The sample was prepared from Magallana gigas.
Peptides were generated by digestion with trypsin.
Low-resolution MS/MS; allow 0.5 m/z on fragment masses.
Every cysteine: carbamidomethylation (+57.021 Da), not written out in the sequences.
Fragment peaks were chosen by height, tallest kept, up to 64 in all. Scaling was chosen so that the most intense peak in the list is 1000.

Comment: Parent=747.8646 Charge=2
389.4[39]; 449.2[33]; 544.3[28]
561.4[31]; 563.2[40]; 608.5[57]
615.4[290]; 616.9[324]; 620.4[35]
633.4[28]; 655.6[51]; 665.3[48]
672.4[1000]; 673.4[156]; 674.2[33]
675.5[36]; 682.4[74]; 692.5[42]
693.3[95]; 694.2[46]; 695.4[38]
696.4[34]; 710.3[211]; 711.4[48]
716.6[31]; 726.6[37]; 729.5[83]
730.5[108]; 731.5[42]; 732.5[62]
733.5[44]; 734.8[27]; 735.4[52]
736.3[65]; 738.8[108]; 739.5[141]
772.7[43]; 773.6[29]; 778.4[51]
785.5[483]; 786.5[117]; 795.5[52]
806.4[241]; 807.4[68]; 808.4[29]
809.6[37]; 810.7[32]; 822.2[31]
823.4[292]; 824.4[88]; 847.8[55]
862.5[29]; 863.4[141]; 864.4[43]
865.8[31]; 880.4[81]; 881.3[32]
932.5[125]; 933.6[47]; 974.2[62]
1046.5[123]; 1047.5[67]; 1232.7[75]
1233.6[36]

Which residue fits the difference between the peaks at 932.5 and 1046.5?
The separation is 114.0, consistent with asparagine (N) at residue mass 114.0.

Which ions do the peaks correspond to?
389.4: y3, 449.2: b3, 563.2: b4, 615.4: y5, 616.9: y10^2, 672.4: y6, 673.4: y6 13C, 693.3: b5-NH3, 694.2: b5-NH3 13C, 710.3: b5, 711.4: b5 13C, 738.8: p-H2O^2, 785.5: y7, 786.5: y7 13C, 795.5: a6, 806.4: b6-NH3, 807.4: b6-NH3 13C, 823.4: b6, 824.4: b6 13C, 862.5: b7-H2O, 863.4: b7-NH3, 864.4: b7-NH3 13C, 880.4: b7, 881.3: b7 13C, 932.5: y8, 933.6: y8 13C, 1046.5: y9, 1047.5: y9 13C, 1232.7: y10, 1233.6: y10 13C

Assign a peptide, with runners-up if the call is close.
MMWNFLGPETLR (0.99)

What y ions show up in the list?
y3, y5, y6, y7, y8, y9 and y10.